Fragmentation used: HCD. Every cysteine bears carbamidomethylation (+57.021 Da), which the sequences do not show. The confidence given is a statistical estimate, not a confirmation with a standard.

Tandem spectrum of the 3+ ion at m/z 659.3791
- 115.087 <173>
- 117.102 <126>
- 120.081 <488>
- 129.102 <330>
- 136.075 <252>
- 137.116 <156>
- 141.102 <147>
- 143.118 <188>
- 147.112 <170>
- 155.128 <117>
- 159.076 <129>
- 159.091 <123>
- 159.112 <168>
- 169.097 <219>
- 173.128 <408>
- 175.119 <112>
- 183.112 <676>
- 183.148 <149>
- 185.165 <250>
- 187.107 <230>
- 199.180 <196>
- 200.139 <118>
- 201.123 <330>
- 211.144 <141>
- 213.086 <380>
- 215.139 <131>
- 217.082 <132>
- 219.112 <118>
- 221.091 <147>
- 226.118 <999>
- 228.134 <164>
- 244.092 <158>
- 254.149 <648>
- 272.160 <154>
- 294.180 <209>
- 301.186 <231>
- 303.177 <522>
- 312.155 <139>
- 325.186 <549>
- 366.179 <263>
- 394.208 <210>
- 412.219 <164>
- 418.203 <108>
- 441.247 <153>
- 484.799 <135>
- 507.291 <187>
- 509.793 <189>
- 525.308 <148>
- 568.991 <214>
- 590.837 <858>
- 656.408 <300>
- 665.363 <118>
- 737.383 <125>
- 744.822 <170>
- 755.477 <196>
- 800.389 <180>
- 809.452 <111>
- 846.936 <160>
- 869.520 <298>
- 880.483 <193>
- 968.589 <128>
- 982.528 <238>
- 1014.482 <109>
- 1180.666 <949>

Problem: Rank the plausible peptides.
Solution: ISAPQVSIPDVNVNLKGPK
Est. probability: 99%
Could also be: none found

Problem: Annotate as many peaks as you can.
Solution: y1 147.112, y3 301.186, y6 656.408, y7 755.477, y8 869.520, y9 968.589, y9++ 484.799, y11 1180.666, y11++ 590.837, y16+++ 568.991, b2 201.123, b3 272.160, y1-H2O 129.102, b2-H2O 183.112, b3-H2O 254.149, b7-H2O 665.363, a2 173.128, int(PDV) 312.155, int(PQV) 325.186, int(PQVS) 412.219, int(NVNL) 441.247